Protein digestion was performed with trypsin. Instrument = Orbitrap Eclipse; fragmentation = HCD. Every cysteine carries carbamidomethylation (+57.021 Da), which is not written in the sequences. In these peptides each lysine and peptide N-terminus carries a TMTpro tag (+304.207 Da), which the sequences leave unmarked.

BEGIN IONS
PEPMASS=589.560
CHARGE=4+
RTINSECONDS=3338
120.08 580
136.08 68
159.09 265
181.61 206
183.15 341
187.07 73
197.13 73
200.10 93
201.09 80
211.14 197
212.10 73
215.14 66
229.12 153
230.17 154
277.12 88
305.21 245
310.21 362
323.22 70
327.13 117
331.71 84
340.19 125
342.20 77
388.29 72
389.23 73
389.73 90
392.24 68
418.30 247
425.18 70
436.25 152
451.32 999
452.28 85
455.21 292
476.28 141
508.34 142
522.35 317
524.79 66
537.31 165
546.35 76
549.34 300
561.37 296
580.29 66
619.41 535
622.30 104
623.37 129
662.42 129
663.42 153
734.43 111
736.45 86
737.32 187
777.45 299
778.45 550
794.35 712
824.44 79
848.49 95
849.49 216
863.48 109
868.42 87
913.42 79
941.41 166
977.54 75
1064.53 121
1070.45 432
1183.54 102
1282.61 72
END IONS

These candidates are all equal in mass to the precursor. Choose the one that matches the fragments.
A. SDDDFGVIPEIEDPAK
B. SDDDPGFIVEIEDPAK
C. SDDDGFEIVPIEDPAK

Pick C, SDDDGFEIVPIEDPAK. b and y ions matched: 10 for A, 9 for B and 15 for C.

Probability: 0.99
Ions assigned: imm(F) = 120.08, internal PI-CO = 183.15, internal VP = 197.13, internal PI = 211.14, internal FE = 277.12, intact tag = 305.21, y3(2+) = 310.21, internal PIE = 340.19, internal EIV = 342.20, b1 = 392.24, y1 = 451.32, internal PIED = 455.21, y2 = 522.35, y7(2+) = 537.31, y3 = 619.41, b3 = 622.30, y4 = 734.43, b4 = 737.32, b5 = 794.35, y5 = 863.48, a6 = 913.42, b6 = 941.41, b7 = 1070.45, b8 = 1183.54, b9 = 1282.61